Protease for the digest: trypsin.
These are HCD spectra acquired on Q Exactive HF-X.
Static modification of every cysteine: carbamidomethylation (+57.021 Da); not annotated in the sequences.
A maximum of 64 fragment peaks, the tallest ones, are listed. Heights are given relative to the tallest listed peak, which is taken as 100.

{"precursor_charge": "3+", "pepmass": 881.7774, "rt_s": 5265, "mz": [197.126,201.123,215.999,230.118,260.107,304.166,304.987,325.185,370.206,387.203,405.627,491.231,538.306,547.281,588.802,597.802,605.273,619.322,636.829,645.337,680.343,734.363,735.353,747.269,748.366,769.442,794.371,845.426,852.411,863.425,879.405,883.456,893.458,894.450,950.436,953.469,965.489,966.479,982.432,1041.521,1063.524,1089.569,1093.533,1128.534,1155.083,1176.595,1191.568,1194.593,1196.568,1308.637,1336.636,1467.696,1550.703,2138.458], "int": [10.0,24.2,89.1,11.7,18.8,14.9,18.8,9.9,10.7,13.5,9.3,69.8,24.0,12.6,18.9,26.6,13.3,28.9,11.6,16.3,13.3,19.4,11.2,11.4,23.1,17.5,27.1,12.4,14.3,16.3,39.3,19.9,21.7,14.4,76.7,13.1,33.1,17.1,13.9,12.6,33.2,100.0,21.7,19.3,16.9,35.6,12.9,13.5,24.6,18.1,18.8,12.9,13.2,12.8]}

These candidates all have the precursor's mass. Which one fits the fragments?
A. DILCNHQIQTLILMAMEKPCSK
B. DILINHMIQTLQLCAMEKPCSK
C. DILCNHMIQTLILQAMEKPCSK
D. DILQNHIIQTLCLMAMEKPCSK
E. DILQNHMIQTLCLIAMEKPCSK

Option: E; peptide: DILQNHMIQTLCLIAMEKPCSK.

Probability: 99%
Peak annotations:
a2: 201.123
int(LCL): 387.203
y4: 491.231
b9++: 547.281
y10++: 588.802
b10++: 597.802
y5: 619.322
b11-H2O++: 645.337
b12++: 734.363
y6: 748.366
b7: 852.411
y7: 879.405
y8: 950.436
y16-NH3++: 953.469
b8: 965.489
y9: 1063.524
b9: 1093.533
y10: 1176.595
b10: 1194.593
b20-H2O++: 1196.568
y11: 1336.636
b12: 1467.696